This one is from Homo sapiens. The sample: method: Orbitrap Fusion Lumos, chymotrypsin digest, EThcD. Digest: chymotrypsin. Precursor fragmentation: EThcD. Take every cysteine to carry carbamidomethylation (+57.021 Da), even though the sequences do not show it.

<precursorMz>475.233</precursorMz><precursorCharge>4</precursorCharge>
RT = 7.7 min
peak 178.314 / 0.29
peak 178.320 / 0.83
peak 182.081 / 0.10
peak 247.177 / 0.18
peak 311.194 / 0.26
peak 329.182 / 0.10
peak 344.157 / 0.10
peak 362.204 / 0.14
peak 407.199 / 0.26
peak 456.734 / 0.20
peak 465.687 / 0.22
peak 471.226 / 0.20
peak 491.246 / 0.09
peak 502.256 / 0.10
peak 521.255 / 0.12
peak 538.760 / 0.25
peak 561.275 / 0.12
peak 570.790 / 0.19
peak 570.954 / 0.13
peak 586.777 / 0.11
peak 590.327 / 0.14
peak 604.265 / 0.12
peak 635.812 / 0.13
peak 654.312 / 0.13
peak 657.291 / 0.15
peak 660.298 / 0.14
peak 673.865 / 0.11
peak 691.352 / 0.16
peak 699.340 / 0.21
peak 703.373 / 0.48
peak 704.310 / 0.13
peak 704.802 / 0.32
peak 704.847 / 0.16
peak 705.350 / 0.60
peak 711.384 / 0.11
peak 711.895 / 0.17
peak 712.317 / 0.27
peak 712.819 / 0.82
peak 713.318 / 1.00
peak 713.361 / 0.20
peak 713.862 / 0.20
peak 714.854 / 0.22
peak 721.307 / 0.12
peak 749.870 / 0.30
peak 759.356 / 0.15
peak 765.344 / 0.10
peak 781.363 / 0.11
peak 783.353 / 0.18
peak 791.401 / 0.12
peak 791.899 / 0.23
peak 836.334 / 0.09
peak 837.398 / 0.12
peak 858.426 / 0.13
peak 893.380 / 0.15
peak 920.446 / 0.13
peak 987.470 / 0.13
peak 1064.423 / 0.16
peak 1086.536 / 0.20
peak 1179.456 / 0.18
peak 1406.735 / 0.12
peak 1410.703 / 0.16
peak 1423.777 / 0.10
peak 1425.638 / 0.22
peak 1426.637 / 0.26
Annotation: z4 502.256, z6 +EQ 759.356, z7 +V 858.426, z8 +E 987.470, z9 +V 1086.536, z12(2+) +EGR 714.854, c2 +HR 311.194, c3 +C 471.226, c5 +EG 657.291, c6(2+) +R 407.199, c7(2+) +V 456.734, c8(2+) +E 521.255, c9(2+) +V 570.790, c11(2+) +EQ 699.340, c13(2+) +KG 791.899, c14(3+) +Q 570.954, y12-H2O(2+) 713.862
Suggested sequence: HRCEGRVEVEQKGQW - very high, 99%
PTMs: only the fixed ones
Chemical formula: C79H124N28O25S
Monoisotopic mass: 1896.9013 Da
Share of listed intensity explained: 23%
Observed mass: 1896.903 Da
Residues whose order the peaks leave open: H1-R2, E4-G5, E10-Q11, K12-G13